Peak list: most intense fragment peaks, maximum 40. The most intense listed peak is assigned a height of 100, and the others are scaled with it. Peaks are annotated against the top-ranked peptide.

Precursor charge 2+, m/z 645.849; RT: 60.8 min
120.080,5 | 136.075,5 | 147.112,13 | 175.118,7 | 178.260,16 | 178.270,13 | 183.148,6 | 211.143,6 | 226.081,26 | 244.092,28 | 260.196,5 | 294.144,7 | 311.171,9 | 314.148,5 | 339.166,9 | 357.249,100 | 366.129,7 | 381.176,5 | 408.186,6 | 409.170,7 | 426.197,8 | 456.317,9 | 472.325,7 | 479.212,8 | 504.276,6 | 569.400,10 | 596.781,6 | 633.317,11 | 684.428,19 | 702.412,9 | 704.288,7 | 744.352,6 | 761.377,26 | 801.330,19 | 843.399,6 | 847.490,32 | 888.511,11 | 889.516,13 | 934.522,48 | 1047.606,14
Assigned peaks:
| m/z | ion |
|---|---|
| 147.112 | y1+ |
| 260.196 | y2+ |
| 357.249 | y3+ |
| 456.317 | y4+ |
| 569.400 | y5+ |
| 684.428 | y6+ |
| 847.490 | y7+ |
| 934.522 | y8+ |
| 1047.606 | y9+ |
| 244.092 | b2+ |
| 226.081 | b2-H2O+ |
| 339.166 | b3-H2O+ |
| 426.197 | b4-H2O+ |
| 704.288 | b6-H2O+ |
| 183.148 | int. PL-CO |
| 211.143 | int. PL |
| 366.129 | int. SYD |
| 479.212 | int. LSYD |
| 136.075 | Imm-Y |
Matches: {"ENLSYDLVPLK": 0.99}
Formula: C59H95N13O19; Calculated monoisotopic mass: 1289.6867 Da; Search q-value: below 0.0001; Protein: Heat shock protein 105 kDa (HSPH1, A0A096MWZ0); Observed mass: 1289.683 Da
Another precursor seems to contribute: RPSANC(+57.02)DPFSVTEALIR [z=3] - y1+ 175.118, y4+ 472.325, y6+ 702.412, b7+ 801.330, y8+ 888.511

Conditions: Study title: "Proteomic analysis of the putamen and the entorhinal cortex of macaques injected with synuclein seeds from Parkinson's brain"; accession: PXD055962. Conditions of this sample: organism: Papio (baboon). Protease for the digest: trypsin. Acquisition details: instrument Orbitrap Fusion Lumos, fragmentation HCD.